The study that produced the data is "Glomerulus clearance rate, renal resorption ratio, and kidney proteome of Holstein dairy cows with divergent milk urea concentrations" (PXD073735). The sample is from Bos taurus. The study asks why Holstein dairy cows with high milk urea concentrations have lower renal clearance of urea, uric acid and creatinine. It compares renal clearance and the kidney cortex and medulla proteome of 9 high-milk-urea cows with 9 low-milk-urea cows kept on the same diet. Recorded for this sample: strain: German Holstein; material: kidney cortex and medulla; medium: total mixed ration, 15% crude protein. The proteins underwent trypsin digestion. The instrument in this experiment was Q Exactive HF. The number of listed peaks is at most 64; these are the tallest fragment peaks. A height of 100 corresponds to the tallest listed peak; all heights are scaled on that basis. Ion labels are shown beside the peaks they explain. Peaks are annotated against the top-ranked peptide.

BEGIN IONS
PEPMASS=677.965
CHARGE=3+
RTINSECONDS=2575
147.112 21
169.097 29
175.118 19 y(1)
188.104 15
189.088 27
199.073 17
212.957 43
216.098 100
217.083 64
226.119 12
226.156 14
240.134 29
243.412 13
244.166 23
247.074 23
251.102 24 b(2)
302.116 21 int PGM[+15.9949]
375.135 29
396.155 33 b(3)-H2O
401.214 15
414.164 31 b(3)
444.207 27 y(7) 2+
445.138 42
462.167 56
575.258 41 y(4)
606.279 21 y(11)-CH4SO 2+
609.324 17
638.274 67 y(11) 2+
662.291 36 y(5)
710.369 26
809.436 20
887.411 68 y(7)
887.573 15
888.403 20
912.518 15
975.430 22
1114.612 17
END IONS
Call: YSYLTEPGM[+15.9949]SPQSPC[+71.0371]ER, highly likely
Mods: oxidation on M9 and propionamide on C15
Molecular formula: C86H130N22O31S2
Calculated monoisotopic mass: 2030.8714 Da
Matched intensity: 35%
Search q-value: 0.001
Neutral mass: 2030.873 Da
Order taken from the database: Y1-S2, L4-E6, P7-S10, P11-Q12, P14-E16